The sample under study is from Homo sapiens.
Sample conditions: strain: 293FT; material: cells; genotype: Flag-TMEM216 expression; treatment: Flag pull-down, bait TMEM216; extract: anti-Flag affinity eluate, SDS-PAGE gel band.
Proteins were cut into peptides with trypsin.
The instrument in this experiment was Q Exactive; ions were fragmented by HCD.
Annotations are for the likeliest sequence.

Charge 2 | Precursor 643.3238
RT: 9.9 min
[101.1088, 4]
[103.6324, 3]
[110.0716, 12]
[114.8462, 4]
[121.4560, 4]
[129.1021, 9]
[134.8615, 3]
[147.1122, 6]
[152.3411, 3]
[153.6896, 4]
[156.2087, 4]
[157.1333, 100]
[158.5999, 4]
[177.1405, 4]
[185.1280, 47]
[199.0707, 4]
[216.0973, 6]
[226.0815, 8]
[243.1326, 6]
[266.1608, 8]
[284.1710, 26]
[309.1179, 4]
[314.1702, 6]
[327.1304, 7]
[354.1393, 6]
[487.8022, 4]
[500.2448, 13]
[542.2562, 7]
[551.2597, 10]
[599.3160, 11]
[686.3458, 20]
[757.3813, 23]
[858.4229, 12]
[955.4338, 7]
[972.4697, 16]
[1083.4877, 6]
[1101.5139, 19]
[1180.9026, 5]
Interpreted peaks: y1 +K at 147.1122; y2 +H at 284.1710; y4 +SE at 500.2448; y5 +V at 599.3160; y6 +S at 686.3458; y7 +A at 757.3813; y8 +T at 858.4229; y9 +N at 972.4697; y10 +E at 1101.5139; y10++ at 551.2597; b2 +AI at 185.1280; b3 +E at 314.1702; y1-H2O at 129.1021; y2-H2O at 266.1608; y10-H2O++ at 542.2562; a2 at 157.1333; int(NT) at 216.0973; int(IE) at 243.1326; int(SEH) at 354.1393; Imm-H at 110.0716
Best hit: AIENTASVSEHK
Reliability: 0.99
Alternative assignments: nothing close
Modifications: none | Formula: C53H88N16O21 | Share of listed intensity explained: 82% | Order not fixed by the main ion series: A1-I2, S9-E10